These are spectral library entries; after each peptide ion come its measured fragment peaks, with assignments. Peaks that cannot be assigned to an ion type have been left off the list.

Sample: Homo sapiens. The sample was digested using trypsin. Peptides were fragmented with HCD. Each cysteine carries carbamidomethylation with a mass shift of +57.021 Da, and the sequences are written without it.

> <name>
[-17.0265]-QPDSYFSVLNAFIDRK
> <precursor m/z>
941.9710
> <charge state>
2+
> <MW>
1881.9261
1309.731 54% (y11), 1292.698 7% (y11-NH3), 1205.546 14% (b11), 1162.658 66% (y10), 1075.631 24% (y9), 976.558 61% (y8), 933.462 15% (p-NH3(2+)), 889.374 18% (b8-H2O)
863.474 48% (y7), 808.316 8% (b7), 790.302 8% (b7-H2O), 780.416 21% (y13(2+)), 749.429 8% (y6), 721.282 36% (b6), 678.394 20% (y5), 655.869 15% (y11(2+) M+1)
655.369 13% (y11(2+)), 574.215 60% (b5), 556.204 100% (b5-H2O), 546.220 21% (a5), 531.324 24% (y4), 411.151 50% (b4), 393.141 41% (b4-H2O), 303.214 57% (y2)
136.076 15% (immonium Y), 120.081 8% (immonium F)
Certainty: almost certain, 99%

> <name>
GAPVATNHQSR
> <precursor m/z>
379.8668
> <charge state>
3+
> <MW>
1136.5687
912.472 11% (y8), 813.404 53% (y7), 796.379 3% (y7-NH3), 795.400 3% (y7-H2O), 742.367 26% (y6), 641.318 21% (y5), 527.272 24% (y4), 505.266 21% (y9(2+))
483.259 3% (int. PVATN), 456.740 58% (y8(2+)), 448.230 17% (y8-NH3(2+)), 447.734 3% (y8-H2O(2+)), 407.206 100% (y7(2+)), 398.693 24% (y7-NH3(2+)), 398.200 14% (y7-H2O(2+)), 390.214 39% (y3)
371.686 23% (y6(2+)), 363.174 10% (y6-NH3(2+)), 362.680 6% (y6-H2O(2+)), 337.180 70% (y9(3+)), 321.162 14% (y5(2+)), 312.650 3% (y5-NH3(2+)), 268.168 8% (int. APV), 264.140 14% (y4(2+))
262.154 14% (y2), 197.130 25% (int. PV), 175.120 9% (y1), 171.114 3% (int. VA), 169.135 77% (int. PV-CO), 143.119 3% (int. VA-CO), 129.067 19% (b2), 110.073 15% (immonium H)
Certainty: almost certain, 99%

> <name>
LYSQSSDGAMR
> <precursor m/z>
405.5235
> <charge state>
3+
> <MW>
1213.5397
723.315 13% (y7), 705.308 8% (y7-H2O), 636.284 16% (y6), 618.272 13% (y6-H2O), 561.271 7% (b5-H2O), 549.249 70% (y5), 531.241 16% (y5-H2O), 474.239 4% (b4-H2O)
434.222 100% (y4), 377.200 12% (y3), 364.189 10% (b3), 346.180 6% (b3-H2O), 306.162 36% (y2), 289.135 9% (y2-NH3), 277.157 31% (b2), 251.104 7% (int. YS)
249.161 48% (a2), 223.110 4% (int. YS-CO), 216.100 25% (int. SQ), 198.089 7% (int. SQ-H2O), 175.120 29% (y1), 173.057 7% (int. DG), 158.094 3% (y1-NH3), 136.077 55% (immonium Y)
Certainty: almost certain, 99%

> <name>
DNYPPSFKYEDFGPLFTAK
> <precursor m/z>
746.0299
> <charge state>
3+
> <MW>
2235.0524
1287.630 13% (y11), 1124.565 7% (y10), 1003.999 5% (y17(2+)), 995.522 9% (y9), 922.472 98% (y16(2+)), 913.469 7% (y16-H2O(2+)), 880.496 15% (y8), 873.945 36% (y15(2+))
864.940 4% (y15-H2O(2+)), 825.418 7% (y14(2+)), 733.427 18% (y7), 676.409 11% (y6), 615.317 26% (y16(3+)), 557.313 9% (int. PPSFK), 466.268 11% (y4), 460.258 5% (int. PSFK)
393.142 10% (b3), 365.147 5% (a3), 338.707 4% (y6(2+)), 319.200 12% (y3), 276.171 4% (int. FK), 230.078 100% (b2), 218.151 6% (y2), 213.052 12% (b2-NH3)
212.067 14% (b2-H2O), 202.083 12% (a2), 147.113 4% (y1), 136.076 32% (immonium Y), 129.103 10% (y1-H2O), 120.082 9% (immonium F)
Certainty: almost certain, 99%

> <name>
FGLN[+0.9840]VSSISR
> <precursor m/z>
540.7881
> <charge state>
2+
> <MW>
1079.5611
933.502 17% (y9), 876.486 8% (y8), 763.398 46% (y7), 648.367 47% (y6), 549.300 100% (y5), 462.267 18% (y4), 433.208 19% (b4), 415.197 5% (b4-H2O)
375.237 5% (y3), 262.150 6% (y2), 205.097 30% (b2), 177.102 6% (a2), 175.119 6% (y1), 120.081 48% (immonium F)
Certainty: almost certain, 99%